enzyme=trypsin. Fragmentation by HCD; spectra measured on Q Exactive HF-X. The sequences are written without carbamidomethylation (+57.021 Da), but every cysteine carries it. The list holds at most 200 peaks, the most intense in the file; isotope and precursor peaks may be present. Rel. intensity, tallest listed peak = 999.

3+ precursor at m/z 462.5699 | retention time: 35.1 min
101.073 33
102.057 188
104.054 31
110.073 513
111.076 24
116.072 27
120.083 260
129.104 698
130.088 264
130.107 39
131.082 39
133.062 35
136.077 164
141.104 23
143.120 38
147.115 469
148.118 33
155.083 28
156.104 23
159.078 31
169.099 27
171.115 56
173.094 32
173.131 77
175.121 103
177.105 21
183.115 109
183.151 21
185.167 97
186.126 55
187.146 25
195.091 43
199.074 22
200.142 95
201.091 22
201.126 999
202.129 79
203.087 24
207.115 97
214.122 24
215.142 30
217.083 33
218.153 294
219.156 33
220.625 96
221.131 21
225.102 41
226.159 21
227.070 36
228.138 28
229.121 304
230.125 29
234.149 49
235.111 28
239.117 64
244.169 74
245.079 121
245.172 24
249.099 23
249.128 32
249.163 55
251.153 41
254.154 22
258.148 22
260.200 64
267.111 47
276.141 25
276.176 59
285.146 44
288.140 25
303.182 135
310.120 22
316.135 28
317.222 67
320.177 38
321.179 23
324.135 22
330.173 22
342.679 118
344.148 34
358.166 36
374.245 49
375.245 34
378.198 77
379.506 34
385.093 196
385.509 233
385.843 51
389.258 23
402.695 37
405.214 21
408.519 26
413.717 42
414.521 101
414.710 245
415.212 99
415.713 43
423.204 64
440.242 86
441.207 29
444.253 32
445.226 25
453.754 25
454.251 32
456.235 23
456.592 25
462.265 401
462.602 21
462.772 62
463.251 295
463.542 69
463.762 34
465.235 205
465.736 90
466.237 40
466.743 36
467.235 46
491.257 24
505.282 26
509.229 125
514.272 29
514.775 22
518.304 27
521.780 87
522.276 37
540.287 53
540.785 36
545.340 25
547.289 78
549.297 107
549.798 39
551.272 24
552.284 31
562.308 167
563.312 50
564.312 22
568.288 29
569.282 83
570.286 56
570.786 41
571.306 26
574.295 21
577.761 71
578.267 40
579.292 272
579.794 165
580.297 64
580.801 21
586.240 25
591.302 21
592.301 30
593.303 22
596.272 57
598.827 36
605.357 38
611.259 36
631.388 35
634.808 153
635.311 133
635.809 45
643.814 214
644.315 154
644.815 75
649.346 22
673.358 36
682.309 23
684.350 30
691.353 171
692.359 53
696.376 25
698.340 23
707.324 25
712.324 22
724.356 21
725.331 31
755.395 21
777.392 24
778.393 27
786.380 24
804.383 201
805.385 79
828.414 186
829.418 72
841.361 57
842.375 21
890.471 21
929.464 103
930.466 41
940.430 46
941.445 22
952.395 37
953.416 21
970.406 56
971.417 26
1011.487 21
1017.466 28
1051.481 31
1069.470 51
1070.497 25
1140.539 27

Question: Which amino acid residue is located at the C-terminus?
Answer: Lysine (K)

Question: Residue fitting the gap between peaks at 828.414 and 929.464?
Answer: Observed difference: 101.050. Matching residue: threonine (T). Residue mass: 101.048.

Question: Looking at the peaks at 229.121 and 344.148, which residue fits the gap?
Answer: gap=115.027; residue=aspartate (D); residue mass=115.027

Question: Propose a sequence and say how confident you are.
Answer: VEDLTHEGMGVAK, almost certain

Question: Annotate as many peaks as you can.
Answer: 147.12: y1+; 218.15: y2+; 317.22: y3+; 374.25: y4+; 505.28: y5+; 562.31: y6+; 691.35: y7+; 828.41: y8+; 414.71: y8++; 929.46: y9+; 465.24: y9++; 521.78: y10++; 579.29: y11++; 643.81: y12++; 229.12: b2+; 344.15: b3+; 441.21: b8++; 1069.47: b10+; 129.10: y1-H2O+; 130.09: y1-NH3+; 200.14: y2-H2O+; 1140.54: y11-NH3+; 634.81: y12-H2O++; 201.13: a2+; 143.12: int VA-CO; 171.12: int VA; 187.15: int LT-CO; 215.14: int LT; 217.08: int ED-CO; 227.07: int ED-H2O; 228.14: int GVA; 239.12: int TH; 245.08: int ED; 249.10: int HE-H2O; 267.11: int HE; 288.14: int MGV; 324.14: int HEG; 330.17: int DLT; 358.17: int EDL; 102.06: E immonium; 104.05: M immonium; 110.07: H immonium; 111.08: H immonium isotope; 130.11: y1-H2O+ isotope; 148.12: y1+ isotope; 202.13: a2+ isotope; 219.16: y2+ isotope; 230.13: b2+ isotope; 415.21: y8++ isotope; 415.71: y8++ 2nd isotope; 465.74: y9++ isotope; 466.24: y9++ 2nd isotope; 466.74: y9++ 3rd isotope; 563.31: y6+ isotope; 564.31: y6+ 2nd isotope; 579.79: y11++ isotope; 580.30: y11++ 2nd isotope; 580.80: y11++ 3rd isotope; 635.31: y12-H2O++ isotope; 635.81: y12-H2O++ 2nd isotope; 644.32: y12++ isotope; 644.82: y12++ 2nd isotope; 692.36: y7+ isotope; 829.42: y8+ isotope; 930.47: y9+ isotope

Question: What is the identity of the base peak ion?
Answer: mz=201.126; ion=a2+; description=the first 2 residues (VE), charge 1+, minus CO

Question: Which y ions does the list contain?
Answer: y1, y2, y3, y4, y5, y6, y7, y8, y9, y10, y11 and y12.